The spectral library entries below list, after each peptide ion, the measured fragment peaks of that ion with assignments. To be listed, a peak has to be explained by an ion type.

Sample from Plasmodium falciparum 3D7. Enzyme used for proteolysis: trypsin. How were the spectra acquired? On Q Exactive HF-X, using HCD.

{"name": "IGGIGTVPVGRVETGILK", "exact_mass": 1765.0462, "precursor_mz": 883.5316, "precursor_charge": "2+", "mz": [129.103, 147.113, 200.140, 228.136, 260.197, 285.159, 370.248, 397.248, 398.240, 430.305, 481.280, 531.355, 580.348, 660.393, 713.432, 798.481, 826.998, 972.592, 1150.707, 1151.691, 1168.707, 1235.718, 1267.792, 1368.836, 1393.781, 1425.858, 1478.880, 1506.858, 1591.959, 1619.951, 1620.948], "i": [38.37, 30.71, 5.83, 19.70, 34.28, 8.61, 5.42, 5.54, 5.39, 6.27, 14.75, 9.91, 30.63, 3.68, 6.17, 5.66, 8.03, 9.70, 6.20, 8.87, 100.00, 11.09, 11.99, 10.50, 9.10, 21.54, 6.74, 15.81, 4.10, 7.89, 10.09], "assignment": ["y1-H2O", "y1", "a3", "b3", "y2", "GGIG internal", "a5", "TVPV internal", "b5", "y4", "b6-H2O", "y5", "b7-H2O", "y6", "y14++", "y16++", "y17++", "y9", "y11-H2O", "y11-NH3", "y11", "b13", "y12", "y13", "b15", "y14", "a16", "b16", "a17", "b17", "b17 M+1"]}
Reliability: confident, 99%

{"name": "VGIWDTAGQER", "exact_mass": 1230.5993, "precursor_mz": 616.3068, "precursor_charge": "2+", "mz": [86.097, 88.040, 129.103, 159.092, 270.182, 300.172, 302.113, 456.260, 472.218, 473.207, 489.243, 560.281, 661.328, 776.356, 962.435, 1075.527, 1132.542], "i": [100.00, 3.96, 35.03, 36.06, 8.54, 3.75, 4.78, 4.88, 3.24, 6.10, 14.21, 14.38, 31.47, 45.02, 48.44, 1.82, 7.18], "assignment": ["L/I immonium", "D immonium", "a2", "W immonium", "b3", "IW internal", "WD internal", "b4", "y4-NH3", "y8-NH3++", "y4", "y5", "y6", "y7", "y8", "y9", "y10"]}
Reliability: confident, 99%